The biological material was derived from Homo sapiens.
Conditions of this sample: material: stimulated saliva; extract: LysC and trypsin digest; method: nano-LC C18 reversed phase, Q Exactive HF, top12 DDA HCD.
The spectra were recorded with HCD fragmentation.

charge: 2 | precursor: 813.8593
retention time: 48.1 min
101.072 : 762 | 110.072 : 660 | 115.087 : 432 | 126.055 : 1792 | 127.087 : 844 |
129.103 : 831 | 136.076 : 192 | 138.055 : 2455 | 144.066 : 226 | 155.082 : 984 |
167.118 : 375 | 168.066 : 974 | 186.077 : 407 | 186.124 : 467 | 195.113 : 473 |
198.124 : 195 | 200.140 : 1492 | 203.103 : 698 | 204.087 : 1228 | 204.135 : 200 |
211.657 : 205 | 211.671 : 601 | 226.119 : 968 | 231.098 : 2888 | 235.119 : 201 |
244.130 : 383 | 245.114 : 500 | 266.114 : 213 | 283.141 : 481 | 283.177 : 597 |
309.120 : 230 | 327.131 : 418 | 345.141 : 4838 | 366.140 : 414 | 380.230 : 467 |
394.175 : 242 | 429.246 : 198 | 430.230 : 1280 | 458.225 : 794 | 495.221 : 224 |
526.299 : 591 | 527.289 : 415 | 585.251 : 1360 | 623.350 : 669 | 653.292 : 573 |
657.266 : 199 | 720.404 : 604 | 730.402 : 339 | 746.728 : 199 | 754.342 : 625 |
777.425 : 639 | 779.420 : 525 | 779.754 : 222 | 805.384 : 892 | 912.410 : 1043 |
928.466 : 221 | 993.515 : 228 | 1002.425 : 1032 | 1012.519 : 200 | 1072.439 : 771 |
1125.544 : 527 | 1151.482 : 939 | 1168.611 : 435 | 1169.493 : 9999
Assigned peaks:
| m/z | ion |
|---|---|
| 394.175 | y3 |
| 495.221 | y4 |
| 653.292 | y6 |
| 754.342 | y7 |
| 912.410 | y9 |
| 1072.439 | y10 |
| 1169.493 | y11 |
| 585.251 | y11²⁺ |
| 231.098 | b2 |
| 345.141 | b3 |
| 458.225 | b4 |
| 129.103 | y1-H2O |
| 1151.482 | y11-H2O |
| 327.131 | b3-H2O |
| 203.103 | a2 |
| 430.230 | a4 |
Proposed sequence: TENIPC[Carbamidomethyl]GTTGTTC[Carbamidomethyl]SK - very strong, 99%
Precursor error: +0.9 ppm; Source protein: Mucin-5B (MUC5B, Q9HC84); Protein's organism: Homo sapiens